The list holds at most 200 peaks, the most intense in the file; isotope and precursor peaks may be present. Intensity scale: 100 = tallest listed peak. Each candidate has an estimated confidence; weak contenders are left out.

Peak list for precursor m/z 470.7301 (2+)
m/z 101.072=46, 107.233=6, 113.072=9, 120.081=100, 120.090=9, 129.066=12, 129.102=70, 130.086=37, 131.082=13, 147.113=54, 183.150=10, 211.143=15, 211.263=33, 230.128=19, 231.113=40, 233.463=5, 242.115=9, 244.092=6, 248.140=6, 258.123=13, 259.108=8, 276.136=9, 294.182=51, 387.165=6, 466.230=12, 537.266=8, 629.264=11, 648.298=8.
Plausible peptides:
#1 QFQAGDFK (prob. 0.99)
PTMs: none
Precursor mass error: +0.7 ppm
Explained intensity: 73%
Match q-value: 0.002
Species: Cupriavidus necator
Residues the ladder does not order: Q1-F2, G5-D6
Peaks accounted for: a1 at 101.072, imm F at 120.081, internal AG at 129.066, y1-H2O at 129.102, y1-NH3 at 130.086, y1 at 147.113, internal AGD at 244.092, a2 at 248.140, b2-H2O at 258.123, b2-NH3 at 259.108, b2 at 276.136, y2 at 294.182, b3-NH3 at 387.165, y4 at 466.230, y5 at 537.266, b6-H2O at 629.264, y6-NH3 at 648.298

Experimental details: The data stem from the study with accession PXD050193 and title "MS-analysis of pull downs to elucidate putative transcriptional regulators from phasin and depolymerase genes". Biological source: Cupriavidus necator H16. Sample details: strain: Re2058/pCB113 (derived from H16); material: promoter pull-down eluate from crude protein extract; medium: mineral salts medium with canola oil and urea; treatment: promoter DNA pull-down. Enzyme: trypsin. The spectra were recorded on Q Exactive HF. Where isotope peaks gave a fragment's charge, it was converted to its singly charged m/z.